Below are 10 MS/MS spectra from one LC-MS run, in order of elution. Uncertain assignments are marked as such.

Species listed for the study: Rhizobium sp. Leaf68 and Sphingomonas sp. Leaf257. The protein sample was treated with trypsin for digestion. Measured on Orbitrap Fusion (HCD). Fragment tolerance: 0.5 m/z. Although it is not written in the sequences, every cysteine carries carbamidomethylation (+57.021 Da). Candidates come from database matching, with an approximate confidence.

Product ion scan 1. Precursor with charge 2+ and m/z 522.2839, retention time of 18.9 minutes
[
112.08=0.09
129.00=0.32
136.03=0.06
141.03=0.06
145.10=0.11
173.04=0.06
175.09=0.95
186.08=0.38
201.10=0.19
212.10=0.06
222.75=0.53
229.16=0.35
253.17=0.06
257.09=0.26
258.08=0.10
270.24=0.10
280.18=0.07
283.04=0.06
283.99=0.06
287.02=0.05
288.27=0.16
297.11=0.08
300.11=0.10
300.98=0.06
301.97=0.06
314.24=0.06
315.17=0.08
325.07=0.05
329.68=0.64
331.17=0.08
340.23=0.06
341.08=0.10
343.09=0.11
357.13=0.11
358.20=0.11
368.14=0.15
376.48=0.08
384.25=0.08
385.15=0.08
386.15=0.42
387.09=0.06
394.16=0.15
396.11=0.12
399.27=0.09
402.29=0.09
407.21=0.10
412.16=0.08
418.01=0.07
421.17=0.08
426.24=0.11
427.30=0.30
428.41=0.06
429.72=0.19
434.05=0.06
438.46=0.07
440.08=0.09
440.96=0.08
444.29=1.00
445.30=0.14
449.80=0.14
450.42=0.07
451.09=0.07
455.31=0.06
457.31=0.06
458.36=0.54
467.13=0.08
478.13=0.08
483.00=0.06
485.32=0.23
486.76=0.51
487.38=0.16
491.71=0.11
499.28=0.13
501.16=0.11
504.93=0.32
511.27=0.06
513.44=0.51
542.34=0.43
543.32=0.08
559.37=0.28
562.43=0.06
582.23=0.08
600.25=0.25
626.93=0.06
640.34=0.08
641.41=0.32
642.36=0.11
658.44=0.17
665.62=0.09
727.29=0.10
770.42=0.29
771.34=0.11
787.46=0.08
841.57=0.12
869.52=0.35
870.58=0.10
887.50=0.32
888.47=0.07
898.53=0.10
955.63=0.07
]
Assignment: AGGAEVDIRR
Confidence: secure
Other contenders: none close
Mods: none
Order taken from the database: none
Peaks accounted for:
mz,ion
129.00,b2
175.09,y1
186.08,b3
229.16,a4
257.09,b4
314.24,y2-NH3
329.68,y5++
331.17,y2
368.14,b5-H2O
386.15,b5
387.09,b5 13C
426.24,y3-H2O
427.30,y3-NH3
428.41,y3-NH3 13C
429.72,y7++
444.29,y3
445.30,y3 13C
458.36,y8++
467.13,b6-H2O
485.32,b6
486.76,y9++
513.44,prec-H2O++
542.34,y4-NH3
543.32,y4-NH3 13C
559.37,y4
582.23,b7-H2O
600.25,b7
640.34,y5-H2O
658.44,y5
770.42,y6-NH3
771.34,y6-NH3 13C
787.46,y6
869.52,b9
870.58,b9 13C

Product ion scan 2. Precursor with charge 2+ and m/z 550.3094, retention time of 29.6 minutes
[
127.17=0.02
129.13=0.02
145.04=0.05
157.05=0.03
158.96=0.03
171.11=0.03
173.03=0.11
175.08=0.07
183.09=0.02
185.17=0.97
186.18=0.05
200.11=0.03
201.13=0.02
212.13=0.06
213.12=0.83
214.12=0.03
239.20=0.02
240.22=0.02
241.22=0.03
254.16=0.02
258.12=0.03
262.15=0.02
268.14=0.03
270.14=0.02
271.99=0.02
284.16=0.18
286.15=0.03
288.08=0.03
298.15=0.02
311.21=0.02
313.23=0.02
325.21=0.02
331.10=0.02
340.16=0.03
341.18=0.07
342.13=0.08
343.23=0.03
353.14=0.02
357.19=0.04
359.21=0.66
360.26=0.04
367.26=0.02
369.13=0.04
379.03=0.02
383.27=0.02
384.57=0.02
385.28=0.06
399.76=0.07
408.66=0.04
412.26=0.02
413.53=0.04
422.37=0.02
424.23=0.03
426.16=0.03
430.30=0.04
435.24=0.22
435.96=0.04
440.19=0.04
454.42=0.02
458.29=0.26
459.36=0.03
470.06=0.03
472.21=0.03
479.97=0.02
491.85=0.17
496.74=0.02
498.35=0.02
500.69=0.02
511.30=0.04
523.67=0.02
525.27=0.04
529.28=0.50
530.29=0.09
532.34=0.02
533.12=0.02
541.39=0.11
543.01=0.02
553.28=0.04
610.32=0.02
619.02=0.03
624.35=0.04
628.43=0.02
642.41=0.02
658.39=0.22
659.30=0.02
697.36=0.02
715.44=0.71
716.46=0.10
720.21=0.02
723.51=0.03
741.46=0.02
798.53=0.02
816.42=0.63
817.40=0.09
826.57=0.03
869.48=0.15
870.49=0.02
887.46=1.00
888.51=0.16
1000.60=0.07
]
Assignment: VLATGEAVPSR
Confidence: uncertain
Other contenders: VIATGEAVPSR - uncertain
Peaks accounted for for the first candidate:
mz,ion
175.08,y1
185.17,a2
213.12,b2
284.16,b3
341.18,y3-H2O
342.13,y3-NH3
357.19,a4
359.21,y3
360.26,y3 13C
385.28,b4
424.23,b5-H2O
435.24,y9-H2O++
458.29,y4
459.36,y4 13C
491.85,y10-H2O++
511.30,y5-H2O
529.28,y5
530.29,y5 13C
541.39,prec-H2O++
553.28,b6-H2O
624.35,b7-H2O
658.39,y6
659.30,y6 13C
697.36,y7-H2O
715.44,y7
716.46,y7 13C
741.46,b8
816.42,y8
817.40,y8 13C
869.48,y9-H2O
887.46,y9
888.51,y9 13C
1000.60,y10

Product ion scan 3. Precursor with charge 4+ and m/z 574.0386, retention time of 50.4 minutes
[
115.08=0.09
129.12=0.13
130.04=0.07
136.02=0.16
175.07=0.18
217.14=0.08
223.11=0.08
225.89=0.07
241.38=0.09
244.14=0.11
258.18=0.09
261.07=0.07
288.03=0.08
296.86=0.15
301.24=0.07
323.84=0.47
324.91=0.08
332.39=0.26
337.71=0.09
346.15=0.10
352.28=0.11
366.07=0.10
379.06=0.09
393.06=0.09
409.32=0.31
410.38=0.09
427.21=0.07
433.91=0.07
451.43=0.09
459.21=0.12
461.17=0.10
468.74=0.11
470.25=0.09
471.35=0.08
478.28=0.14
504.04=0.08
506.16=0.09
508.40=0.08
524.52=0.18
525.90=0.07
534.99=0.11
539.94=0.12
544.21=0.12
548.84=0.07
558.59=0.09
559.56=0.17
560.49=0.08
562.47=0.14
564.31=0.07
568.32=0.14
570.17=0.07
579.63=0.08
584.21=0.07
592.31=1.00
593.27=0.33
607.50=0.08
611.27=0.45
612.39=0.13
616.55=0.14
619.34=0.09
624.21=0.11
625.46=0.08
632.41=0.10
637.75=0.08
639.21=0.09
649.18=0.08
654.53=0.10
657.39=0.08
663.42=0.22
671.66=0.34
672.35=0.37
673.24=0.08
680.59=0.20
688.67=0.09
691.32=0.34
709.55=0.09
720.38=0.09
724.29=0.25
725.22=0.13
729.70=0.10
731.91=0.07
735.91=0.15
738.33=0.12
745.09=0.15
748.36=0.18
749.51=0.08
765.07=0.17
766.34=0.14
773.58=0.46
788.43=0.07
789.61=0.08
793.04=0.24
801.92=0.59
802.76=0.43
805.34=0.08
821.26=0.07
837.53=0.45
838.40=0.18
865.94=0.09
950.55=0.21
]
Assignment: TRGYNVGGEQSGHIILSDYAR
Confidence: secure
Other contenders: none close
Mods: none
Order taken from the database: T1-R2, G3-Y4, S11-H13, S17-D18, Y19-A20
Peaks accounted for:
mz,ion
136.02,imm(Y)
175.07,y1
258.18,b2
296.86,b5++
346.15,b6++
409.32,y3
410.38,y3 13C
461.17,b4-NH3
478.28,b4
592.31,b5
593.27,b5 13C
607.50,y11-H2O++
611.27,y5
612.39,y5 13C
616.55,y11++
672.35,b13++
680.59,y12++
691.32,b6
724.29,y6
725.22,y6 13C
745.09,y13++
748.36,b7
749.51,b7 13C
773.58,y14++
788.43,b8-NH3
801.92,y15++
805.34,b8
837.53,y7
838.40,y7 13C
950.55,y8

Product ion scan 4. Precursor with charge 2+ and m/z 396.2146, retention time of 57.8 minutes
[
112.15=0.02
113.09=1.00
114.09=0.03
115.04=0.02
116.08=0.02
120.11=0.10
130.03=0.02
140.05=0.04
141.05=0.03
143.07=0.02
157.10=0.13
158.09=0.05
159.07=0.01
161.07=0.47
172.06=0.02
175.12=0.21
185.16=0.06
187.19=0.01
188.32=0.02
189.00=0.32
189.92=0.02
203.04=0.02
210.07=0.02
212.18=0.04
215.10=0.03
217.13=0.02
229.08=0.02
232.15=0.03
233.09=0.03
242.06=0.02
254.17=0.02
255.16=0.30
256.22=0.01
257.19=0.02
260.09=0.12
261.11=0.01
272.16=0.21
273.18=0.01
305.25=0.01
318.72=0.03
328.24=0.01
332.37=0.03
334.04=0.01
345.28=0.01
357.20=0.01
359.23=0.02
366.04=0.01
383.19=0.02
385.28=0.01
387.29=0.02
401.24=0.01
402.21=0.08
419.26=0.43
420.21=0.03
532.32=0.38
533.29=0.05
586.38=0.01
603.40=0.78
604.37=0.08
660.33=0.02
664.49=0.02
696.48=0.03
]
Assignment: GMALFPR
Confidence: secure
Other contenders: none close
Mods: none
Order taken from the database: G1-M2
Peaks accounted for:
mz,ion
120.11,imm(F)
157.10,y1-H2O
161.07,a2
175.12,y1
189.00,b2
232.15,a3
242.06,b3-H2O
255.16,y2-NH3
260.09,b3
272.16,y2
402.21,y3-NH3
419.26,y3
420.21,y3 13C
532.32,y4
533.29,y4 13C
603.40,y5
604.37,y5 13C

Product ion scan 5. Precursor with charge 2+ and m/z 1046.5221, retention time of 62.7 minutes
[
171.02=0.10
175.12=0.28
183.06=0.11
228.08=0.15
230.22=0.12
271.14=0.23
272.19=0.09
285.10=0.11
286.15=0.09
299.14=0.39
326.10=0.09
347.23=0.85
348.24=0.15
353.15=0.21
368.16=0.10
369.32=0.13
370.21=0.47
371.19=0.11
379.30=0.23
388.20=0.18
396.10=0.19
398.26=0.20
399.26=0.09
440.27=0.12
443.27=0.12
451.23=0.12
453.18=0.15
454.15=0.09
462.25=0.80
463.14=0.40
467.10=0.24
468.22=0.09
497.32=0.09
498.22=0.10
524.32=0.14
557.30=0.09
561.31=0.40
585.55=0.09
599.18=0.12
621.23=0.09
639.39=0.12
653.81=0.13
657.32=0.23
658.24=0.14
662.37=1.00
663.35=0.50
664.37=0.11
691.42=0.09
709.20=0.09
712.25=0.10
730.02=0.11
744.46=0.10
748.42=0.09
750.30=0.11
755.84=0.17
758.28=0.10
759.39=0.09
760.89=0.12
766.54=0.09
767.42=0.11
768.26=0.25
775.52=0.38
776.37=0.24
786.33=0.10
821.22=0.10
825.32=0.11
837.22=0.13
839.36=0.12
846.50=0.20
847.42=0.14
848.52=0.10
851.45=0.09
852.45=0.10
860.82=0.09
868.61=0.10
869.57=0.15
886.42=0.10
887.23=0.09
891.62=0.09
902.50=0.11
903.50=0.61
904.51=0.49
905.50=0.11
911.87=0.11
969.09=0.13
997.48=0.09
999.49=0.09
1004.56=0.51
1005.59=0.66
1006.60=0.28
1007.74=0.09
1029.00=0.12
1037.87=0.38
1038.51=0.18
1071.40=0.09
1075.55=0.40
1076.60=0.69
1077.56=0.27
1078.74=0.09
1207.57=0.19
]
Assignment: VGLGASGDQTMATGAITVDATR
Confidence: secure
Other contenders: none close
Mods: none
Order taken from the database: V1-A5, S6-D8, Q9-T10, A20-T21
Peaks accounted for:
mz,ion
175.12,y1
347.23,y3
370.21,a5
398.26,b5
462.25,y4
524.32,b7-H2O
561.31,y5
639.39,b8-H2O
657.32,b8
662.37,y6
663.35,y6 13C
767.42,b9-H2O
775.52,y7
776.37,y7 13C
846.50,y8
847.42,y8 13C
886.42,b10
903.50,y9
999.49,b11-H2O
1004.56,y10
1037.87,prec-H2O++
1075.55,y11

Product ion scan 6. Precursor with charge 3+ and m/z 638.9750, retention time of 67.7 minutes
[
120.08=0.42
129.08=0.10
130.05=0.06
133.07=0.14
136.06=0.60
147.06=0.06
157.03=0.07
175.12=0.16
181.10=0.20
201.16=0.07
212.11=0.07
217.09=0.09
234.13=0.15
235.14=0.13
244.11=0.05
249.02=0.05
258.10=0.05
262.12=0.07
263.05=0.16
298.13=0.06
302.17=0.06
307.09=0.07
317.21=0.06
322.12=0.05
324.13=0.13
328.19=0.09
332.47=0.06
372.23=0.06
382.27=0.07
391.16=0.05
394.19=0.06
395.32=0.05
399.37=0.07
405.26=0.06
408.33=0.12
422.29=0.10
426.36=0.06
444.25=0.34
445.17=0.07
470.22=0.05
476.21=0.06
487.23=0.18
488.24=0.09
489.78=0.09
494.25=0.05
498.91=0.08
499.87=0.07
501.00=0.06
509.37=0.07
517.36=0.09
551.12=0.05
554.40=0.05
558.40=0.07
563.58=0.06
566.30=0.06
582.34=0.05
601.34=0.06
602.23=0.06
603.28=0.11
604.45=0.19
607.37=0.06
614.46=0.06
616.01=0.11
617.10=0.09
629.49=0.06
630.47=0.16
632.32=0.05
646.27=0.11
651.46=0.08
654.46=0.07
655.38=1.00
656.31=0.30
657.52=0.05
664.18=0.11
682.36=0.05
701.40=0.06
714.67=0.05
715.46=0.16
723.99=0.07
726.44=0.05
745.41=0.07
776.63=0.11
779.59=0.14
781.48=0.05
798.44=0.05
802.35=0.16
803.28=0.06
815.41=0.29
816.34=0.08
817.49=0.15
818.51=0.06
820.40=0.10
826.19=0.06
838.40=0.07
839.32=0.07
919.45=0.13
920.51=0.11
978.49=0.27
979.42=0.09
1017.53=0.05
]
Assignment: FGGMTSTVGVYCPNPISK
Confidence: secure
Other contenders: none close
Mods: only the fixed ones
Order taken from the database: F1-G3, M4-T5, S6-T7, P15-I16
Peaks accounted for:
mz,ion
120.08,imm(F)
129.08,y1-H2O
136.06,imm(Y)
147.06,y1
217.09,y2-NH3
234.13,y2
244.11,b3-H2O
262.12,b3
328.19,y6++
408.33,y7++
444.25,y4
445.17,y4 13C
476.21,b5-H2O
489.78,y8++
494.25,b5
558.40,y5
655.38,y6
656.31,y6 13C
664.18,b7-H2O
682.36,b7
781.48,b8
815.41,y7
816.34,y7 13C
820.40,b9-H2O
838.40,b9
919.45,b10-H2O
978.49,y8
979.42,y8 13C

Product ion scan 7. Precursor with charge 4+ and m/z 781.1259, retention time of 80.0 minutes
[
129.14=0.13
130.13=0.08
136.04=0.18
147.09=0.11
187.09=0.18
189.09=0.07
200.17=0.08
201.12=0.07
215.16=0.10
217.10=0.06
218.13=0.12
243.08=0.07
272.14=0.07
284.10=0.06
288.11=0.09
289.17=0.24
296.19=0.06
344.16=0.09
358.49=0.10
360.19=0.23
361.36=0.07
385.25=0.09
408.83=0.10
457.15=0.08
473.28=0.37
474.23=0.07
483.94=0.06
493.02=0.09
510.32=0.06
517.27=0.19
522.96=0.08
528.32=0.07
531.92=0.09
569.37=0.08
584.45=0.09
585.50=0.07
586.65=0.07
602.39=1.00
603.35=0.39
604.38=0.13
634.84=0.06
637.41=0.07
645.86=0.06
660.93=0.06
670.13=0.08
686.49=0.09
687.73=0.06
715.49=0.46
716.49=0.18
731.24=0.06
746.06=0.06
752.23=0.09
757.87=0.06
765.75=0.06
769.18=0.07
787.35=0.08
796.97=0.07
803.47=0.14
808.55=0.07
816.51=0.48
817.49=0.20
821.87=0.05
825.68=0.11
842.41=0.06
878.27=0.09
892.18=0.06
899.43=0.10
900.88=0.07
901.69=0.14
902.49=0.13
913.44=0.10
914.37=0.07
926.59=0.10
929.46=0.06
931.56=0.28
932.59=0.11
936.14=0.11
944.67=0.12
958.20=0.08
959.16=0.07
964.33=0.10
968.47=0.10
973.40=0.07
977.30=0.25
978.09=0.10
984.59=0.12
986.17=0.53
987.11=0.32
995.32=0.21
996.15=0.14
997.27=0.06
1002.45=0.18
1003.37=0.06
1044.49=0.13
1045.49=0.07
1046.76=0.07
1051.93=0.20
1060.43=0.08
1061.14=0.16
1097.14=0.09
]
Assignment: KAGMEPSDIDYINAHGTSTMADTIELAAAK
Confidence: secure
Other contenders: none close
Mods: none
Order taken from the database: K1-E5, P6-I9, N13-H15, G16-S18, L26-A27
Peaks accounted for:
mz,ion
129.14,y1-H2O or b3++
136.04,imm(Y)
147.09,y1
218.13,y2
272.14,y3-NH3
289.17,y3
358.49,y7++
360.19,y4 or a4
408.83,b8++ or y8++
473.28,y5
474.23,y5 13C
517.27,b5
602.39,y6
603.35,y6 13C
715.49,y7
716.49,y7 13C
816.51,y8
817.49,y8 13C
821.87,b15++
901.69,y18++
929.46,b9
931.56,y9
932.59,y9 13C
944.67,b18++
958.20,y19++
984.59,y10-H2O
986.17,b19-H2O++
995.32,b19++
1002.45,y10
1003.37,y10 13C
1044.49,b10
1045.49,b10 13C
1060.43,b20++
1097.14,y21++

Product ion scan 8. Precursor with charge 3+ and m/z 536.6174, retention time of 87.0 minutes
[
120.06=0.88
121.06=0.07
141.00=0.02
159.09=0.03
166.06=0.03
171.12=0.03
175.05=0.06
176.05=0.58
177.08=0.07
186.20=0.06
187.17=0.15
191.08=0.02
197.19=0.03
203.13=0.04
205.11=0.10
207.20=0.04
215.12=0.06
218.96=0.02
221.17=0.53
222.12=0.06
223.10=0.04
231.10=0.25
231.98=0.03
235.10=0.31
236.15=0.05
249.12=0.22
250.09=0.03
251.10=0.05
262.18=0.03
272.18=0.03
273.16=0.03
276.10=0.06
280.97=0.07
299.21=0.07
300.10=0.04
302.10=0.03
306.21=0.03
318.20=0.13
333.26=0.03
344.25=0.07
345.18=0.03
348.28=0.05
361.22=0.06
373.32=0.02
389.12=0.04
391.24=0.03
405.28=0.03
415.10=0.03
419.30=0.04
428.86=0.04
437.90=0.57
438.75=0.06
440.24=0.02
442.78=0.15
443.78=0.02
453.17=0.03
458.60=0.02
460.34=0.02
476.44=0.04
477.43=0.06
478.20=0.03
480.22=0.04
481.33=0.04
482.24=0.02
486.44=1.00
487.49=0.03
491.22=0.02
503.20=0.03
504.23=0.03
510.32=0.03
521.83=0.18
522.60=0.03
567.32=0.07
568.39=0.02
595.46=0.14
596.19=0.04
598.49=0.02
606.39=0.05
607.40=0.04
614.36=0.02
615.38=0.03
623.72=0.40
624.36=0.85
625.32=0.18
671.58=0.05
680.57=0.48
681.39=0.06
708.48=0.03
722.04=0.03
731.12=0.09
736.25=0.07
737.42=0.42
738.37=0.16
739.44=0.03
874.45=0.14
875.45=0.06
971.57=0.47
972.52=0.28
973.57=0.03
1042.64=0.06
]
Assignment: FTLGFAPHLGSFASR
Confidence: secure
Other contenders: none close
Mods: none
Order taken from the database: none
Peaks accounted for:
mz,ion
120.06,imm(F)
175.05,y1
221.17,a2
231.10,b2-H2O
249.12,b2
262.18,y2
333.26,y3
344.25,b3-H2O
419.30,b4
437.90,y8++
480.22,y4
486.44,y9++
567.32,y5
568.39,y5 13C
595.46,y11++
623.72,y12++
624.36,y6
625.32,y6 13C
680.57,y13++
731.12,y14++
737.42,y7
738.37,y7 13C
874.45,y8
875.45,y8 13C
971.57,y9
972.52,y9 13C
1042.64,y10

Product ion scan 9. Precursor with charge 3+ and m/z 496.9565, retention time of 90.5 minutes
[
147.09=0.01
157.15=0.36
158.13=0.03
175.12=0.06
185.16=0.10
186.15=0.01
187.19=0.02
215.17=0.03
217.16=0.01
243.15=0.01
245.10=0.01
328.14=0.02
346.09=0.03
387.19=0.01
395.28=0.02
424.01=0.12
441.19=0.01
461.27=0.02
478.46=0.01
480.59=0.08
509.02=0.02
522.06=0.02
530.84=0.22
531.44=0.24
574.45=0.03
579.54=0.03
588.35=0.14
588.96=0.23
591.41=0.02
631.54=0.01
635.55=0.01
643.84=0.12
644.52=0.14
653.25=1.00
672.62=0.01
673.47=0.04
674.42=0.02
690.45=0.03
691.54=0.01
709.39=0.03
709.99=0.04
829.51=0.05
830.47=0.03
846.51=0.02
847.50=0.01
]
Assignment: ALEDTLGVVLFRR
Confidence: secure
Other contenders: none close
Mods: none
Order taken from the database: V9-R12
Peaks accounted for:
mz,ion
157.15,a2 or y1-H2O
175.12,y1
185.16,b2
395.28,y6++
424.01,y7++
480.59,y8++
530.84,y9++
574.45,y4-NH3
588.35,y10++
643.84,y11-H2O++
653.25,y11++
673.47,y5-NH3
674.42,y5-NH3 13C
690.45,y5
691.54,y5 13C
709.39,y12++
829.51,y7-NH3
830.47,y7-NH3 13C
846.51,y7
847.50,y7 13C

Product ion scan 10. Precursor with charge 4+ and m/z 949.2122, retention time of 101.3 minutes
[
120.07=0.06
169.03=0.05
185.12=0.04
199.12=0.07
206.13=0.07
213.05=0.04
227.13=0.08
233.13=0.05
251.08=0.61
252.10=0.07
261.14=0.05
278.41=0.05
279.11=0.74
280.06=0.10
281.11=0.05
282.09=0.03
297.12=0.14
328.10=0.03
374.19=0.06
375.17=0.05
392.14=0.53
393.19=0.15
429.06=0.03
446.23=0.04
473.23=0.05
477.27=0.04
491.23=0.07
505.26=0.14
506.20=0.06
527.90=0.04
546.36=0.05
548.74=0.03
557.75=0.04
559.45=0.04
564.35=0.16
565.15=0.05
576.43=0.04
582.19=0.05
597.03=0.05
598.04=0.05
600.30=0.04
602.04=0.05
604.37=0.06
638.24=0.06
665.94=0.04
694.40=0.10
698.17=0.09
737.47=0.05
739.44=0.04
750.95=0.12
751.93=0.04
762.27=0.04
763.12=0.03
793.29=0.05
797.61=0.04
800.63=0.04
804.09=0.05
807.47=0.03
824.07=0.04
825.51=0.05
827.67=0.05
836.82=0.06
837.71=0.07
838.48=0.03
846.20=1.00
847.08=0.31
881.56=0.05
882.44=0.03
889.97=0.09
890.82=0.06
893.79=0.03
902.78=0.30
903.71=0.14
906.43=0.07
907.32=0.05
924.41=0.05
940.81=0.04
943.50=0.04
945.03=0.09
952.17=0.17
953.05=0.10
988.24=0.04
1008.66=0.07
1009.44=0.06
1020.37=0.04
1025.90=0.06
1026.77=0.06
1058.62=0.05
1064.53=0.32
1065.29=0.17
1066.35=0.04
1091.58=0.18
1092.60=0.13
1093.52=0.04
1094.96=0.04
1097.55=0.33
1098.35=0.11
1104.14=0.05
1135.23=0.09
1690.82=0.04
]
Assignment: MFILVDDEDRENEGDLVIPAQMATPEKVNFMAR
Confidence: secure
Other contenders: none close
Mods: none
Order taken from the database: M1-F2, D6-D15, P19-Q21, M22-T24, P25-K27, N29-R33
Peaks accounted for:
mz,ion
120.07,imm(F)
251.08,a2
261.14,b2-H2O
279.11,b2
374.19,b3-H2O
392.14,b3
393.19,b3 13C
505.26,b4
604.37,b5
638.24,y5
698.17,y12++
737.47,y6
846.20,y15++
889.97,b15++
902.78,y16++
945.03,prec-H2O++++
952.17,y17++
1008.66,y18++
1064.53,y28+++
1091.58,y9
1092.60,y9 13C
1097.55,y29+++
1135.23,y30+++
1690.82,y15